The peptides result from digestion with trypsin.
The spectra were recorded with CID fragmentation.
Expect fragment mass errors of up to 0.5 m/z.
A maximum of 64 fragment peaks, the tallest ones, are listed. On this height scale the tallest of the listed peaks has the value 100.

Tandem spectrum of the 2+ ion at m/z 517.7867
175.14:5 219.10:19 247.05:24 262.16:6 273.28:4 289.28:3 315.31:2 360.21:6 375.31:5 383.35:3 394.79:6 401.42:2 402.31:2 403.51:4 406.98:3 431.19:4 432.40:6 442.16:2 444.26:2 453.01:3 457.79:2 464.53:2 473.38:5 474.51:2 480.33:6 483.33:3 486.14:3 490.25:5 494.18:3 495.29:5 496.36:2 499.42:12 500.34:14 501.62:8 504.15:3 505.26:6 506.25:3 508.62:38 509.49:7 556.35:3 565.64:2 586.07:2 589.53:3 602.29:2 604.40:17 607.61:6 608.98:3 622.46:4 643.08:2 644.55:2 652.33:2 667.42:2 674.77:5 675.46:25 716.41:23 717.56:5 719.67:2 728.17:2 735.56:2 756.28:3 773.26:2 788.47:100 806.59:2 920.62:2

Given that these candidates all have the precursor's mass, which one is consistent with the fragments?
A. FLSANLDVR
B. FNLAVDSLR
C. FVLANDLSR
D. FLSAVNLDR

Which one? C, FVLANDLSR. Matches among the b and y ions: 2 for A, 7 for B, 13 for C and 3 for D.

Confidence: very strong
Annotated peaks: 175.14 y1, 262.16 y2, 375.31 y3, 490.25 y4, 604.40 y5, 675.46 y6, 788.47 y7, 247.05 b2, 360.21 b3, 431.19 b4, 219.10 a2, 508.62 p-H2O^2+